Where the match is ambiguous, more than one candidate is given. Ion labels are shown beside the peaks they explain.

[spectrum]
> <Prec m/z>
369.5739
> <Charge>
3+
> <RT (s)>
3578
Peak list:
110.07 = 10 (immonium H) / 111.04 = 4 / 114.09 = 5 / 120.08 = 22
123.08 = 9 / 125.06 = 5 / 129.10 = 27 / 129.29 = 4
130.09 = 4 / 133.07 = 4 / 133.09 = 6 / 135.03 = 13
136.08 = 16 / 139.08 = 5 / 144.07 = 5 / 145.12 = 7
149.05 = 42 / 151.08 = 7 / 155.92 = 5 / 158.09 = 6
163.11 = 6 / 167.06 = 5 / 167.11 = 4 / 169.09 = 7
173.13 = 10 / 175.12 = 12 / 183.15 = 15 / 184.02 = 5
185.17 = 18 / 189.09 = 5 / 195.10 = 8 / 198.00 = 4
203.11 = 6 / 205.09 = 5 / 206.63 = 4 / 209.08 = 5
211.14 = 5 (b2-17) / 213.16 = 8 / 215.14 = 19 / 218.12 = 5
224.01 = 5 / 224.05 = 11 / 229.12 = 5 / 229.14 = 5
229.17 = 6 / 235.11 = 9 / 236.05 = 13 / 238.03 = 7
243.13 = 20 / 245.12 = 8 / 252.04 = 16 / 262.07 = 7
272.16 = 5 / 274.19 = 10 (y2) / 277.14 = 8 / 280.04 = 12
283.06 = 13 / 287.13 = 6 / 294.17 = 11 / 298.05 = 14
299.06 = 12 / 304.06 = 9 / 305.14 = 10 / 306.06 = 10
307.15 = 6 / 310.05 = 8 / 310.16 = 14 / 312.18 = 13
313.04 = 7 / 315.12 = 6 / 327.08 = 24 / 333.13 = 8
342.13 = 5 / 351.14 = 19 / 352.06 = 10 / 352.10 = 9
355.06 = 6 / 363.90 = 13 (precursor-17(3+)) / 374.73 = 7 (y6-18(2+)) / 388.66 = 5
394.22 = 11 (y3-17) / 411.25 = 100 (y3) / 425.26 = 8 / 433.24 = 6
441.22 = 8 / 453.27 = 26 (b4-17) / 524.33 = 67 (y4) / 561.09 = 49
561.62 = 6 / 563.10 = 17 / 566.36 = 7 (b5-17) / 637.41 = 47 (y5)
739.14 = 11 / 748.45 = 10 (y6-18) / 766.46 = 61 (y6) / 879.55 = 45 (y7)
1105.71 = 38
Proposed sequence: KVLEILHRV, very strong
Mods: none | Elemental formula: C51H91N15O12 | Mass error: +2.4 ppm | Cleavages seen: 6 of 8 | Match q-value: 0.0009 | Source protein: Probable E3 ubiquitin-protein ligase HERC4 (HERC4, Q5GLZ8) | Taxon: Homo sapiens | Neutral mass: 1105.700 Da

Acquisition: organism=Homo sapiens. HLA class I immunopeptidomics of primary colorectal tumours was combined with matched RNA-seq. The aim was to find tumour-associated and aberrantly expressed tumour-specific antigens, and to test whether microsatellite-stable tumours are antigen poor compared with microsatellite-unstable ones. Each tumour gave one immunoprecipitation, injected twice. Sample details: material: primary tumor tissue (colon); clinical group: colorectal adenocarcinoma; extract: HLA class I peptides (W6/32 immunoprecipitation). Digestion protocol: none (no protease). Tandem mass spectra were obtained on Orbitrap Ascend.